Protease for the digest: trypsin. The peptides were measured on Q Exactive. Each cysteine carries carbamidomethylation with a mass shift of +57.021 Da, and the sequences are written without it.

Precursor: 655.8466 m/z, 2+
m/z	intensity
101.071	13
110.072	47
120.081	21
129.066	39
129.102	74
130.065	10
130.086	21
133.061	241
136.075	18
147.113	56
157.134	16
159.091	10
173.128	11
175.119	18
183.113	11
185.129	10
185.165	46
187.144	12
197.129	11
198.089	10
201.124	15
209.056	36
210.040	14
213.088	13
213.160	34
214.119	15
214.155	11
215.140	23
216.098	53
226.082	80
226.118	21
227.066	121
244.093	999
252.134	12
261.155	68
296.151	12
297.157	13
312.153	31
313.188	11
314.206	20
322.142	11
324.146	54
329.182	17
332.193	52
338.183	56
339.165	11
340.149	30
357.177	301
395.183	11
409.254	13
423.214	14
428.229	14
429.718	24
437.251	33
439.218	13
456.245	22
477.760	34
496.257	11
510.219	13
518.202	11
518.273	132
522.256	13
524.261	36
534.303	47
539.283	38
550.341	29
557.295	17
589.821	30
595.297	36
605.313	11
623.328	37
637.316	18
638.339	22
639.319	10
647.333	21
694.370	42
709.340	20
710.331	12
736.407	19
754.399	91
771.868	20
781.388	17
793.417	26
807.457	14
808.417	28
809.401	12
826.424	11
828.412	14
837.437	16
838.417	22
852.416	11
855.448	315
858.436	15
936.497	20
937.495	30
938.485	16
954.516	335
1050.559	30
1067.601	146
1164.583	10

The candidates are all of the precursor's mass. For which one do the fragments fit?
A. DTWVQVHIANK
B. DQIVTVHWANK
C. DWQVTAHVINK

B, i.e. DQIVTVHWANK.

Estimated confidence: high
Peaks accounted for: 244.093 [b2], 954.516 [y8], 855.448 [y7], 357.177 [b3], 1067.601 [y9], 518.273 [y4], 227.066 [b2-NH3], 754.399 [y6], 226.082 [b2-H2O], 129.102 [y1-H2O], 261.155 [y2], 338.183 [int. TVH], 147.113 [y1], 324.146 [int. HW], 216.098 [a2], 332.193 [y3], 534.303 [y9++], 110.072 [H immonium], 185.165 [int. IV-CO], 539.283 [b5-H2O], 524.261 [int. TVHW], 213.160 [int. IV], 477.760 [y8++], 437.251 [int. VTVH], 589.821 [y10-NH3++], 340.149 [b3-NH3], 937.495 [y8-NH3], 793.417 [b7], 838.417 [y7-NH3], 456.245 [b4], 130.086 [y1-NH3], 647.333 [parent-NH3++], 936.497 [y8-H2O], 314.206 [int. IVT], 557.295 [b5], 329.182 [a3], 837.437 [y7-H2O], 201.124 [int. VT], 428.229 [y7++], 423.214 [int. VHW], 101.071 [Q immonium], 439.218 [b4-NH3], 296.151 [int. HW-CO], 339.165 [b3-H2O], 183.113 [int. VT-H2O], 395.183 [int. HWA], 173.128 [int. VT-CO], 159.091 [W immonium], 1164.583 [b10]